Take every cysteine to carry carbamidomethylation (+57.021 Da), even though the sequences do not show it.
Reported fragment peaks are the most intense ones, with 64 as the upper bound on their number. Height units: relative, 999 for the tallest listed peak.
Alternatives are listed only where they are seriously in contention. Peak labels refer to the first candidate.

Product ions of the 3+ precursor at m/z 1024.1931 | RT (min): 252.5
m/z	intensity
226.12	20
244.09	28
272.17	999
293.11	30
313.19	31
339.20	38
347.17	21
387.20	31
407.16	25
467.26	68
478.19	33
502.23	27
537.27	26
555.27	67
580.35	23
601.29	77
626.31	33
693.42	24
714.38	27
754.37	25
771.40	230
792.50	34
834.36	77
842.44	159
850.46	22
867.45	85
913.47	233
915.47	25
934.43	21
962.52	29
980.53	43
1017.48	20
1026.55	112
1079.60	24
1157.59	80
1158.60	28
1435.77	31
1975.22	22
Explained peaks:
  244.09 internal-DQ
  272.17 y2
  293.11 internal-YE
  313.19 internal-LAQ
  339.20 internal-PGLA
  387.20 y3
  407.16 internal-YEN
  467.26 internal-PGLAQ
  478.19 internal-YENA
  502.23 y4
  537.27 b6-H2O
  555.27 b6
  580.35 internal-PGLAQL
  601.29 y5
  626.31 b7
  714.38 y6
  754.37 b8
  771.40 y7
  842.44 y8
  867.45 b9
  913.47 y9
  962.52 b10-H2O
  980.53 b10
  1026.55 y10
  1079.60 b11
  1157.59 y11
  1158.60 y21++
  1435.77 b14
Leading candidate: ASEPGLAQLLVDQIYENAMIAAGLVDDPR at M+1, 0.90
Calculated monoisotopic mass: 3068.5489 Da
Matched intensity: 90%
Bond coverage: 17 of 28
Source protein: Heat shock protein 75 kDa, mitochondrial (TRAP1, Q12931)
Residues: 659-687

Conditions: Species sampled: Homo sapiens. The sample: material: cell line; strain: OVCAR3. The peptides result from digestion with trypsin. Fragmentation was done with HCD.